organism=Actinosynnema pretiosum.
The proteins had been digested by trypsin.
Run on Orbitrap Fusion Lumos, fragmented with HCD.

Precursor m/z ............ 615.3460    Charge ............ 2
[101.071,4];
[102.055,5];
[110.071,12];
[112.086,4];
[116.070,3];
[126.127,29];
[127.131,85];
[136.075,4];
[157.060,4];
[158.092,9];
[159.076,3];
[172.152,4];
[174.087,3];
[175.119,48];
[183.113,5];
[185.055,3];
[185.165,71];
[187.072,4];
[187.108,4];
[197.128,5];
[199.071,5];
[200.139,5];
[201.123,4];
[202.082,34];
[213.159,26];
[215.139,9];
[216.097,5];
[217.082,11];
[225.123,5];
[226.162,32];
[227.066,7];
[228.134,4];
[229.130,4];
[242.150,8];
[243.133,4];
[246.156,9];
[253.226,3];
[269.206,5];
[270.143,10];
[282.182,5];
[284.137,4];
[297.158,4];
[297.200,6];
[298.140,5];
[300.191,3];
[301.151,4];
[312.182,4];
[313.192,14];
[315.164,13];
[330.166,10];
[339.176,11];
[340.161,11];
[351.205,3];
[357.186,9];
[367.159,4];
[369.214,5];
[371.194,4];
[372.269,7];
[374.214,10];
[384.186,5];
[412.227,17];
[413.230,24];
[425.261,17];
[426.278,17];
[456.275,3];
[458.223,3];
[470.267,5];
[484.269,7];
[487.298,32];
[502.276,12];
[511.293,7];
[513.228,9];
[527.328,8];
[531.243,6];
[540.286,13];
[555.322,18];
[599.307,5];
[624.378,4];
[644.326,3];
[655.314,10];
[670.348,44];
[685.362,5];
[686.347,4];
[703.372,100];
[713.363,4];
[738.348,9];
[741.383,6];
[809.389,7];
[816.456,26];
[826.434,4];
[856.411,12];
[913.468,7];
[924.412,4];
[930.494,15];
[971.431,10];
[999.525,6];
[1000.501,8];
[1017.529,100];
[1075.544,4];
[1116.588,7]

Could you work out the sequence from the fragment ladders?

With m/z 615.3460 and charge 2+, the precursor has a neutral mass of 1228.677 Da.

y ions, from the C-terminus, starting at water plus a proton (19.018):
y1 175.119: +156.101 = R
y2 246.156: +71.037 = A
y3 374.214: +128.058 = Q
y4 487.298: +113.084 = L/I
y6 703.372: +216.074 = a gap that may be D + T, or E + S (this step gives no order)
y7 816.456: +113.084 = L/I
y8 930.494: +114.038 = N
y9 1017.529: +87.035 = S
From the last y ion to the intact peptide (MH+): 212.16 = a gap that may be L/I + V (this step gives no order)

b ions, from the N-terminus, starting at a proton (1.007):
b2 213.159: +212.152 = a gap that may be L/I + V (this step gives no order)
b3 300.191: +87.032 = S

What the steps support is <212.152>SNL<216.074>LQAR; they leave the rest open. I and L are not distinguished.

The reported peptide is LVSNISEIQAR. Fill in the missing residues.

LV accounts for the 212.152 gap (calc. 212.152).
SE accounts for the 216.074 gap (calc. 216.075).
Total: 1228.678 Da calculated, 1228.677 Da from the precursor.

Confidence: firm
Peaks accounted for: 175.12: y1, 246.16: y2, 374.21: y3, 487.30: y4, 703.37: y6, 816.46: y7, 930.49: y8, 1017.53: y9, 213.16: b2, 300.19: b3, 158.09: y1-NH3, 229.13: y2-NH3, 357.19: y3-NH3, 470.27: y4-NH3, 685.36: y6-H2O, 686.35: y6-NH3, 913.47: y8-NH3, 999.53: y9-H2O, 1000.50: y9-NH3, 282.18: b3-H2O, 185.17: a2, 174.09: int(SN-CO), 183.11: int(IS-H2O), 187.11: int(VS), 199.07: int(SE-H2O), 200.14: int(NI-CO), 201.12: int(IS), 202.08: int(SN), 215.14: int(EI-CO), 217.08: int(SE), 225.12: int(EI-H2O), 228.13: int(NI), 242.15: int(IQ), 243.13: int(EI), 297.16: int(SNI-H2O), 301.15: int(VSN), 315.16: int(SNI), 330.17: int(ISE), 371.19: int(EIQ), 458.22: int(SEIQ), 101.07: immonium Q, 102.06: immonium E, 112.09: immonium R-NH3